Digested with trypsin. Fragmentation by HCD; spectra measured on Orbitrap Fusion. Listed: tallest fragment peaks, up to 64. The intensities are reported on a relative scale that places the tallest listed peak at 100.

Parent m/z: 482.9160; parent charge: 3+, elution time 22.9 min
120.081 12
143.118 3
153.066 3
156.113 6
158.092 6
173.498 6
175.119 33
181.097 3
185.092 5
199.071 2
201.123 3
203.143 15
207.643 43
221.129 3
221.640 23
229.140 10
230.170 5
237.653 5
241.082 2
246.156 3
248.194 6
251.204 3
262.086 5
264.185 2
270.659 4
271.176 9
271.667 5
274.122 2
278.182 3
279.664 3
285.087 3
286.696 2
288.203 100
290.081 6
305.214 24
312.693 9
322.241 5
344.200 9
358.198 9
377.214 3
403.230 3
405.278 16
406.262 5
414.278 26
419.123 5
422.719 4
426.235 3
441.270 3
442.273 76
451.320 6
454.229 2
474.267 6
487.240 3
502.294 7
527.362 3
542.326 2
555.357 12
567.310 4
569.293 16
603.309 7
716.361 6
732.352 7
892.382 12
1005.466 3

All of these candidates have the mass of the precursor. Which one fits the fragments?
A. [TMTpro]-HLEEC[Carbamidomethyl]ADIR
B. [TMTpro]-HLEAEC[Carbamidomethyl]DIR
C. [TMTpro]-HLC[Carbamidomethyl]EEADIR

Candidate C.

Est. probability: 99%
Peak identities: 158.09 (y1-NH3+), 175.12 (y1+), 221.64 (b1++), 262.09 (int C[Carbamidomethyl]E-CO), 271.18 (y2-NH3+), 274.12 (int LC[Carbamidomethyl]), 278.18 (b2++), 288.20 (y2+), 290.08 (int C[Carbamidomethyl]E), 305.21 (intact tag), 358.20 (b3++), 403.23 (y3+), 414.28 (a1+), 419.12 (int C[Carbamidomethyl]EE), 422.72 (b4++), 442.27 (b1+), 474.27 (y4+), 487.24 (b5++), 527.36 (a2+), 555.36 (b2+), 603.31 (y5+), 732.35 (y6+), 892.38 (y7+), 1005.47 (y8+)